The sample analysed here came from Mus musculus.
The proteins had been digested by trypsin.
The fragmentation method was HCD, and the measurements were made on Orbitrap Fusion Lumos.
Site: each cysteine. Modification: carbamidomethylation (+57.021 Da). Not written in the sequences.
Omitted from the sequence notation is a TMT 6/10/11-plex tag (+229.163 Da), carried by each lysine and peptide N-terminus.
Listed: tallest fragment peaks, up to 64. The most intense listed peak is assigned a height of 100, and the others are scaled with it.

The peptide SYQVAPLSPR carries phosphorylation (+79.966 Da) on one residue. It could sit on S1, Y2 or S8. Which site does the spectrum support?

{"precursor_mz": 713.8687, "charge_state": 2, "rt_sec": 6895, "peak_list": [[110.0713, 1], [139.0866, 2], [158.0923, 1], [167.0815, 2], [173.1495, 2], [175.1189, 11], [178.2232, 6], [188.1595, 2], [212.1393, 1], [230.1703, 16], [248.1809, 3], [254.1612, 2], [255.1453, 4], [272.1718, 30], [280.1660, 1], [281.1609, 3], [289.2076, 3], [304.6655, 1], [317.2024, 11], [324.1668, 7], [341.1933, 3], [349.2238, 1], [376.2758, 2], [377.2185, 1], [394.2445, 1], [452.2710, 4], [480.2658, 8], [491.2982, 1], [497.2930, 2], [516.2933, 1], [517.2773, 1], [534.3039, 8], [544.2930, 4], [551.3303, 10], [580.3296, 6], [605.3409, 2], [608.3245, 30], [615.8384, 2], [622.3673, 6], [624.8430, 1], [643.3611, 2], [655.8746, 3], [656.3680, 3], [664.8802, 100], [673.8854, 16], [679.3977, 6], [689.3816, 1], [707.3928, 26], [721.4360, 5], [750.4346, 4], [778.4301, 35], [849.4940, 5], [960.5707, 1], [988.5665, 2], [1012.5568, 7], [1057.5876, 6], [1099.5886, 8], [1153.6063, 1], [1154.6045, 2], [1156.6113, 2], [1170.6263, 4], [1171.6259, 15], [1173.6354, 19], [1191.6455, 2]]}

The observation of b3 at 608.3245, b4 at 707.3928 and b5 at 778.4301 is consistent with S8 and inconsistent with Y2. b3 at 608.3245, b4 at 707.3928 and b5 at 778.4301 can be explained by S8 but not by S1. So it is S8: SYQVAPLS[Phospho]PR.

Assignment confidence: 0.99
Identified fragments: y1-NH3 = 158.0923; y1 = 175.1189; whole tag = 230.1703; y2-H2O = 254.1612; y2-NH3 = 255.1453; y2 = 272.1718; a1 = 289.2076; b1 = 317.2024; y3-H3PO4 = 341.1933; a2 = 452.2710; b2 = 480.2658; y5-H3PO4 = 551.3303; a3 = 580.3296; b3 = 608.3245; y6-H3PO4 = 622.3673; prec-H3PO4(2+) = 664.8802; a4 = 679.3977; b4-H2O = 689.3816; b4 = 707.3928; y7-H3PO4 = 721.4360; a5 = 750.4346; b5 = 778.4301; y8-H3PO4 = 849.4940; a7 = 960.5707; b7 = 988.5665; y9-H3PO4 = 1012.5568; b8-H3PO4 = 1057.5876